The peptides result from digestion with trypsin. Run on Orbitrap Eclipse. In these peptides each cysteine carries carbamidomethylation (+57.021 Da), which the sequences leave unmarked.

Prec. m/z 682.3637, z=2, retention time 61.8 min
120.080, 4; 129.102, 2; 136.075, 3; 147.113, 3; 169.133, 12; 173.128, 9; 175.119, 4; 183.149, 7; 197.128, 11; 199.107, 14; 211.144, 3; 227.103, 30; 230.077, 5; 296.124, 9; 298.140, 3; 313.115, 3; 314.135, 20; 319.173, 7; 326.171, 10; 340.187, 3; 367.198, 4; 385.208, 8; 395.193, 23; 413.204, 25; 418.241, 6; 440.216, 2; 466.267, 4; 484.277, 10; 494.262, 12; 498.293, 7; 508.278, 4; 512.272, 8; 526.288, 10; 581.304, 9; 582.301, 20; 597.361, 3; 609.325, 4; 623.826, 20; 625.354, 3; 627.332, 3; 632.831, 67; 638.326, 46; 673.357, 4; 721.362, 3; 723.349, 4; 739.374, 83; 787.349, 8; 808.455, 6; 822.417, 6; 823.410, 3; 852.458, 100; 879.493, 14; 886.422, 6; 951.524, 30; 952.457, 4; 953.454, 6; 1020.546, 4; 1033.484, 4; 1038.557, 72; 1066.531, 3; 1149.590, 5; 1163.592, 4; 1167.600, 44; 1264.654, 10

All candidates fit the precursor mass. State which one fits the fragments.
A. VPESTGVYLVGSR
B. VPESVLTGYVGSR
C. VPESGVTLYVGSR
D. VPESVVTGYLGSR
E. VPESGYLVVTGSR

B - VPESVLTGYVGSR.

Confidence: very strong
Assignments: 852.458 y8 | 739.374 y7 | 1038.557 y10 | 632.831 y12++ | 638.326 y6 | 1167.600 y11 | 951.524 y9 | 227.103 internal-PE | 413.204 b4 | 395.193 b4-H2O | 314.135 internal-PES | 623.826 y12-H2O++ | 199.107 internal-PE-CO | 169.133 a2 | 494.262 b5-H2O | 197.128 b2 | 526.288 internal-PESVL | 484.277 a5 | 326.171 b3 | 1264.654 y12 | 296.124 internal-PES-H2O | 581.304 y5 | 385.208 a4 | 512.272 b5 | 319.173 y3 | 418.241 y4 | 1149.590 y11-H2O | 175.119 y1 | 1020.546 y10-H2O | 673.357 precursor-H2O++ | 625.354 b6 | 597.361 a6 | 136.075 Imm-Y | 627.332 internal-PESVLT | 721.362 y7-H2O